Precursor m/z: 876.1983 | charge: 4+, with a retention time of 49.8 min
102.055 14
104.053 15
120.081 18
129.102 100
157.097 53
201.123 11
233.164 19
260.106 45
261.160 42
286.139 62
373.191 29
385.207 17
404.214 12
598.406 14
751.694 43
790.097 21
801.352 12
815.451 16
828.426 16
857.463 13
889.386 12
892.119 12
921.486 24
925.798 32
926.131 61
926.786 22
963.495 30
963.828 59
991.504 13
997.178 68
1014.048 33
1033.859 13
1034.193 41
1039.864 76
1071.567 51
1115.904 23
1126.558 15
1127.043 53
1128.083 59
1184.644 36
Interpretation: GVEVQTLTQEEARNAMDTLIARVEEWKAEGK (highly likely)
Mods: none
Chemical formula: C149H245N43O52S
Calculated monoisotopic mass: 3500.7569 Da
Mass error: +2.0 ppm
Cleavages seen: 9 of 30
Residues the ladder does not order: G1-V2, Q9-D17, T18-K27, A28-K31
Marked peaks:
mz,ion
102.055,imm. E
104.053,imm. M
129.102,a2
157.097,b2
286.139,b3
385.207,b4
404.214,y4
815.451,y14²⁺
892.119,y23³⁺
925.798,y24³⁺
926.131,y24³⁺+i
963.495,y25³⁺
963.828,y25³⁺+i
997.178,y26³⁺
1039.864,y27³⁺
1115.904,y29³⁺
1127.043,b21-H2O²⁺

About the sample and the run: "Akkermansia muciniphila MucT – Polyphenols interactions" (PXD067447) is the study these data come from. The sample was prepared from Akkermansia muciniphila ATCC BAA-835. Protease for the digest: trypsin. Spectra from Orbitrap Exploris 480, fragmentation method HCD.